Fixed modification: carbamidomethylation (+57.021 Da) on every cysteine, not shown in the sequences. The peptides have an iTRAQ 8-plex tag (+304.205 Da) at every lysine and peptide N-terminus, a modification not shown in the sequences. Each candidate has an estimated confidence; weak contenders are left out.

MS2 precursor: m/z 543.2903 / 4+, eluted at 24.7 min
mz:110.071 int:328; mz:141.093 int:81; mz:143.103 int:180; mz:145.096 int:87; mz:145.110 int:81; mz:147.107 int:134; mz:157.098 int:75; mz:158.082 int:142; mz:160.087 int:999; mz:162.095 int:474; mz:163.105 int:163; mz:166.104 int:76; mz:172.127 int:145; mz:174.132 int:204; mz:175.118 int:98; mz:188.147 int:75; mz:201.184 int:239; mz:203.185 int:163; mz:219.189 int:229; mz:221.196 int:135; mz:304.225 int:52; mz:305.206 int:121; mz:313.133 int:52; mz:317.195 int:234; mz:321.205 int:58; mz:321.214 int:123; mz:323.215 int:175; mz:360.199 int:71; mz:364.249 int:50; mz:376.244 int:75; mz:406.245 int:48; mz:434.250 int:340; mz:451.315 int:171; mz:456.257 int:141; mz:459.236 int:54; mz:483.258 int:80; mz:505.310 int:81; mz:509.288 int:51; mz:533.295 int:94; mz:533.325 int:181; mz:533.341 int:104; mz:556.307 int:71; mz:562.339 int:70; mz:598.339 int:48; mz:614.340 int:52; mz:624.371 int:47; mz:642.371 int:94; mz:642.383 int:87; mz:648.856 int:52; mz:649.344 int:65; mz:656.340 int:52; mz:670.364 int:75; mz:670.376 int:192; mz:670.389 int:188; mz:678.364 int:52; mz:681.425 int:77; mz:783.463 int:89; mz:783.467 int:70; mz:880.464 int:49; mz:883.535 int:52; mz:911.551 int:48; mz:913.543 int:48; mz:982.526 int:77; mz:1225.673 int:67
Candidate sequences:
* EVHIQAENAEFM[Oxidation]K, 99%
Formula: C81[13C]14H152N24[15N]2O29S
Bonds covered: 8 of 12
Protein's organism: Mus musculus
Neutral mass: 2169.132 Da
Order taken from the database: A6-E7, N8-A9, E10-M12
Fragment assignments: 110.071 imm. H; 434.250 b1; 451.315 y1; 456.257 b5++; 533.325 b2; 556.307 b7++; 642.383 a3; 648.856 b9++; 670.376 b3; 681.425 y3-CH4SO; 783.467 b4

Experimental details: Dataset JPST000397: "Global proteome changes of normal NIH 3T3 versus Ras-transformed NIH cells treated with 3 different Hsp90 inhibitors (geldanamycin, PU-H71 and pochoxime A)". Derived from Mus musculus. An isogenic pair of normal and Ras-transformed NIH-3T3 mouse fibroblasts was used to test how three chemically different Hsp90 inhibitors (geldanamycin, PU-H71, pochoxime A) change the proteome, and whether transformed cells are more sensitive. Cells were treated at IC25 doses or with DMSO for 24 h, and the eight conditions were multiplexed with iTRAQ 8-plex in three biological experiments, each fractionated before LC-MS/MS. Recorded for this sample: material: cultured fibroblast cells; time: 24 h treatment; medium: DMEM with 10% fetal bovine serum; mixed in run: normal NIH-3T3 and Ras-transformed NIH-3T3 cells treated with vehicle (DMSO), geldanamycin, PU-H71 or pochoxime A. Digestion enzyme: trypsin. Acquisition instrument: TripleTOF 5600.